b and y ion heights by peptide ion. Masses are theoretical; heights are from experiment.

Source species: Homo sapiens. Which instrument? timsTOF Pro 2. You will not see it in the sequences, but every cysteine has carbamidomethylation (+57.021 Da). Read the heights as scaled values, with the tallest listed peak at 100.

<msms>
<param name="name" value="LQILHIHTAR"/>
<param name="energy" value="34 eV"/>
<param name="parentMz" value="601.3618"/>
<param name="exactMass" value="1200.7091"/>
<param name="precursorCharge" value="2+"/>
<mz_values>242.150 355.234 484.263 597.347 718.461 734.406 847.490 960.574</mz_values>
<intensity_values>100 82 52 82 42 47 99 50</intensity_values>
<annotation>"b2" "b3" "y4" "y5" "b6" "y6" "y7" "y8"</annotation>
</msms>

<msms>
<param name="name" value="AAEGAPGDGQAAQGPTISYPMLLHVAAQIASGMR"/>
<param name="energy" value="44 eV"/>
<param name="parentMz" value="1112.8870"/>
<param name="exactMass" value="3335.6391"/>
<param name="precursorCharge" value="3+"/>
<mz_values>329.146 400.183 521.250 554.257 669.284 726.305 797.931 833.430 854.364 904.467 922.979 925.401 996.438 1078.571 1107.082 1124.497 1181.518 1206.630 1253.678 1288.134 1334.688 1444.224 1469.239</mz_values>
<intensity_values>53 65 72 35 76 6 60 61 44 20 52 49 57 100 58 46 34 42 51 43 68 48 58</intensity_values>
<annotation>"b4" "b5" "y5" "b7" "b8" "b9" "y15 2+" "y8" "b10" "y9" "y17 2+" "b11" "b12" "y20 2+" "y21 2+" "b13" "b14" "y23 2+" "y12" "b27 2+" "y26 2+" "b30 2+" "y29 2+"</annotation>
</msms>

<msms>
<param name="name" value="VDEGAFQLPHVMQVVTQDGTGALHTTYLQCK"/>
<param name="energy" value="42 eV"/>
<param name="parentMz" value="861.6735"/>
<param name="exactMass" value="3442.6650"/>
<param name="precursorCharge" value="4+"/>
<mz_values>307.143 344.145 401.167 472.204 525.755 548.286 597.301 619.272 646.327 696.851 711.349 725.361 726.851 747.331 782.875 846.904 897.428 913.445 946.962 957.468 996.496 1050.504 1060.526 1175.580 1291.646 1292.636 1564.742 1672.806</mz_values>
<intensity_values>76 33 49 42 100 55 7 48 47 68 81 79 7 57 40 73 49 29 60 40 64 63 52 87 39 51 18 7</intensity_values>
<annotation>"y2" "b3" "b4" "b5" "y8 2+" "y4" "b11 2+" "b6" "y11 2+" "y12 2+" "y5" "y13 2+" "b13 2+" "b7" "y14 2+" "y15 2+" "y16 2+" "y7" "y17 2+" "b9" "y18 2+" "y8" "y19 2+" "y21 2+" "y11" "y23 2+" "y14" "y30 2+"</annotation>
</msms>

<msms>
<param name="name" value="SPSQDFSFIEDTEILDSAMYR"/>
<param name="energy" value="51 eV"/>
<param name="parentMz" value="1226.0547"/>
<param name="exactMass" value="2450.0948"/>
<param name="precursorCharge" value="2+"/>
<mz_values>338.182 400.183 469.223 540.260 627.292 662.278 742.319 749.310 855.403 896.378 968.487 1009.463 1198.577 1313.604 1442.647 1555.731</mz_values>
<intensity_values>70 70 62 34 55 57 60 27 100 35 44 23 36 14 56 38</intensity_values>
<annotation>"y2" "b4" "y3" "y4" "y5" "b6" "y6" "b7" "y7" "b8" "y8" "b9" "y10" "y11" "y12" "y13"</annotation>
</msms>

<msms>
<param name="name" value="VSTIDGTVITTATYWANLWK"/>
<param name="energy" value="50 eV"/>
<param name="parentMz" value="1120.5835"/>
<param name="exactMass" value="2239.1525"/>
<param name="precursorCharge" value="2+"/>
<mz_values>333.192 401.239 516.266 631.356 674.336 773.404 817.436 886.488 980.499 987.536 1081.547 1152.584 1253.631 1354.679 1467.763</mz_values>
<intensity_values>100 72 68 11 94 67 79 45 45 41 64 52 29 36 44</intensity_values>
<annotation>"y2" "b4" "b5" "y5" "b7" "b8" "y6" "b9" "y7" "b10" "y8" "y9" "y10" "y11" "y12"</annotation>
</msms>

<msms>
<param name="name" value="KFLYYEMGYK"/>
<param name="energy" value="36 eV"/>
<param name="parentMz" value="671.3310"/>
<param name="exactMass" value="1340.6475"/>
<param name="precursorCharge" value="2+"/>
<mz_values>276.171 310.176 367.198 498.238 552.318 627.281 715.381 790.344 844.424 953.407 1032.486 1066.491 1213.560</mz_values>
<intensity_values>41 35 29 29 16 29 36 26 37 100 20 77 33</intensity_values>
<annotation>"b2" "y2" "y3" "y4" "b4" "y5" "b5" "y6" "b6" "y7" "b8" "y8" "y9"</annotation>
</msms>